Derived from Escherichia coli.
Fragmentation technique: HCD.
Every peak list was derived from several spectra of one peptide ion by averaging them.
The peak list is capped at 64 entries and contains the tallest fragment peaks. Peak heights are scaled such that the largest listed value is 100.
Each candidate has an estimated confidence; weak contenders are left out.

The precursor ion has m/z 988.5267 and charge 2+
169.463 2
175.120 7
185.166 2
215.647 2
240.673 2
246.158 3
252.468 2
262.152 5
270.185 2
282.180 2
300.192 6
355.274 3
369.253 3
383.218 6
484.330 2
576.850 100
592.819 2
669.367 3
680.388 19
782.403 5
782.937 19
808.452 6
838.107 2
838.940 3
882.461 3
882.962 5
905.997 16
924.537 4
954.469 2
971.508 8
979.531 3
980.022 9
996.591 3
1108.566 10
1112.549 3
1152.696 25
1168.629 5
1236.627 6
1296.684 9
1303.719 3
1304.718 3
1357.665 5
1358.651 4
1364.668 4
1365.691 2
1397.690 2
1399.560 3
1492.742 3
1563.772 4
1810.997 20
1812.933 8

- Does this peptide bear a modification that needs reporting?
  No modifications to list.

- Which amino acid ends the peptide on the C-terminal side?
  Arginine (R).

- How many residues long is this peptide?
  Number of residues: 17.

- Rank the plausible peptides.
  {"VLSIAQQQHYQPSIHAR": "very high, 99%"}

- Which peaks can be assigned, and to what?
  175.120 y1, 185.166 a2, 246.158 y2, 282.180 b3-H2O, 300.192 b3, 383.218 y3, 484.330 b5, 680.388 y6, 782.403 y13^2+, 808.452 y7, 838.940 y14^2+, 882.461 y15^2+, 882.962 y15^2+ isotope, 954.469 y8-NH3, 971.508 y8, 979.531 precursor-H2O^2+, 980.022 precursor-NH3^2+, 1108.566 y9, 1168.629 b10, 1236.627 y10, 1296.684 b11, 1364.668 y11, 1365.691 y11 isotope, 1492.742 y12, 1563.772 y13

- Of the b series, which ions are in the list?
  b3, b5, b10 and b11.

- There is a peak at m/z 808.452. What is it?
  The annotation at m/z 808.452 is y7, which stands for the last 7 residues (QPSIHAR), charge 1+.

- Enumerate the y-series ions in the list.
  y1, y2, y3, y6, y7, y8, y9, y10, y11, y12, y13, y14 and y15.